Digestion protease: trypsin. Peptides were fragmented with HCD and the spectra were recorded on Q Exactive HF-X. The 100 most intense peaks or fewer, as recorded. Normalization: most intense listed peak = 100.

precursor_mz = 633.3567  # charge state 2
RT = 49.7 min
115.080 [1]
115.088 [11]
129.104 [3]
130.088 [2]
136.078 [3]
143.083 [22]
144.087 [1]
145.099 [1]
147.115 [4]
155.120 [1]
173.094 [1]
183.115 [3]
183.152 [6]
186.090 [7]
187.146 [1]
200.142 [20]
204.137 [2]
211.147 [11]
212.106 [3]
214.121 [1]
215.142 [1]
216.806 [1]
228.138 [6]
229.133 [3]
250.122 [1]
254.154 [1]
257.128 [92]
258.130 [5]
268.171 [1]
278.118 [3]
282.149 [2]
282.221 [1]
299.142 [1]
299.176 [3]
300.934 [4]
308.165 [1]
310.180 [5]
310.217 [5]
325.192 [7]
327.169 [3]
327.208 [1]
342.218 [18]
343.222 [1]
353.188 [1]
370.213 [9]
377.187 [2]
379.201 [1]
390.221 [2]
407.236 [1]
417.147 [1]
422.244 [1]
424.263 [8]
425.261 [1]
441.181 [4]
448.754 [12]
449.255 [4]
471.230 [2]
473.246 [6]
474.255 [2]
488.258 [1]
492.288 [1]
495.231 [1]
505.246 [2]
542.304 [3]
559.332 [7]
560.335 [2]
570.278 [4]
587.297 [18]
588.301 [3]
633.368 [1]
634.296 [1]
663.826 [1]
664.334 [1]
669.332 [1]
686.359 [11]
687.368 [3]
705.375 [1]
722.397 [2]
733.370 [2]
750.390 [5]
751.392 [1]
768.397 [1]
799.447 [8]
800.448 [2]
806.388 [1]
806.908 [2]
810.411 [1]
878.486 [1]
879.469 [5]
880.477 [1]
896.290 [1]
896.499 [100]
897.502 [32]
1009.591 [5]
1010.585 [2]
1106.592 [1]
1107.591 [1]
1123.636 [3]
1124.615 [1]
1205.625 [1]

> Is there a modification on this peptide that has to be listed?
No, there is none to report.

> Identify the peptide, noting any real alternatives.
* AANLPLVNYYK (almost certain, 99%)

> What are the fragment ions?
- 147.115: y1
- 310.180: y2
- 473.246: y3
- 686.359: y5
- 799.447: y6
- 896.499: y7
- 448.754: y7^2
- 1009.591: y8
- 1123.636: y9
- 143.083: b2
- 257.128: b3
- 370.213: b4
- 129.104: y1-H2O
- 130.088: y1-NH3
- 669.332: y5-NH3
- 879.469: y7-NH3
- 353.188: b4-NH3
- 115.088: a2
- 229.133: a3
- 342.218: a4
- 183.152: int. LP-CO
- 186.090: int. AN
- 200.142: int. NL-CO
- 211.147: int. LP
- 214.121: int. VN
- 228.138: int. NL
- 250.122: int. NY-CO
- 278.118: int. NY
- 299.176: int. ANL
- 310.217: int. PLV
- 325.192: int. NLP
- 327.208: int. LVN
- 377.187: int. VNY
- 424.263: int. PLVN
- 441.181: int. NYY
- 750.390: int. PLVNYY
- 136.078: immonium Y
- 144.087: b2+i
- 258.130: b3+i
- 343.222: a4+i
- 449.255: y7^2+i
- 687.368: y5+i
- 751.392: int. PLVNYY+i
- 800.448: y6+i
- 880.477: y7-NH3+i
- 897.502: y7+i
- 1010.585: y8+i